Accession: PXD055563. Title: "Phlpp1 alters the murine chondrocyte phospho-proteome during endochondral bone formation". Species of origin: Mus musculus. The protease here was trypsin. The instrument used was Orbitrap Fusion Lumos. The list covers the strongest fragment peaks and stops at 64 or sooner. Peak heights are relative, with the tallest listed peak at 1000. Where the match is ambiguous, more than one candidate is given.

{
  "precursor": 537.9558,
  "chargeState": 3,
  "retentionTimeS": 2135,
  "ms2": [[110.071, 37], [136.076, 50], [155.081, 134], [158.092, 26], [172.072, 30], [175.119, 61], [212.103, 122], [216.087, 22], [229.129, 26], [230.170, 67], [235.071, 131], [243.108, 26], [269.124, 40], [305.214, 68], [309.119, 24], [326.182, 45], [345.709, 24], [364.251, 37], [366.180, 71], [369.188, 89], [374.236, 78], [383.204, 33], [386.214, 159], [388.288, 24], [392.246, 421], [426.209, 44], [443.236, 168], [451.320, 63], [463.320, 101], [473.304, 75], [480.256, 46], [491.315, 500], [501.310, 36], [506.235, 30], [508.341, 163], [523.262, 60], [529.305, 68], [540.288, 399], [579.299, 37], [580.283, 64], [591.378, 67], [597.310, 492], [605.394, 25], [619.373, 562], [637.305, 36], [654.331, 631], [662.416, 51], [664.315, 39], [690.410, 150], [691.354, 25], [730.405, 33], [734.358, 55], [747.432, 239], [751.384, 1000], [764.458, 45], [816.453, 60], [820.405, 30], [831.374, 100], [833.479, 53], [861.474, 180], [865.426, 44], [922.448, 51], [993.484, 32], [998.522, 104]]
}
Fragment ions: y1 (175.12) | y4 (386.21) | y5 (443.24) | y6 (540.29) | y7 (597.31) | y8 (654.33) | y9 (751.38) | y10 (865.43) | y11 (922.45) | y12 (993.48) | b1 (392.25) | b2 (491.32) | b3 (619.37) | b4 (690.41) | b5 (747.43) | b6 (861.47) | y1-NH3 (158.09) | y4-NH3 (369.19) | y5-NH3 (426.21) | y6-NH3 (523.26) | y7-NH3 (580.28) | y8-NH3 (637.31) | y9-NH3 (734.36) | b2-H2O (473.30) | b5-NH3 (730.41) | b8-NH3 (998.52) | a1 (364.25) | a2 (463.32) | a3 (591.38) | a4 (662.42) | a6 (833.48) | internal PG (155.08) | internal GN (172.07) | internal NP (212.10) | internal AGN (243.11) | internal GNP (269.12) | internal PGGPG (366.18) | tag ion (305.21)
What it could be:
1) [+304.2071]-SVQAGNPGGPGPGGR (99%)
PTMs: a TMTpro tag on the N-terminus; Elemental formula: C61[13C]7H111N21[15N]2O22; Intensity explained: 83%; From protein: Far upstream element-binding protein 1 (Fubp1, Q91WJ8); Position in protein: 341-355; Observed mass: 1610.846 Da; Order not shown by the fragments: P12-G14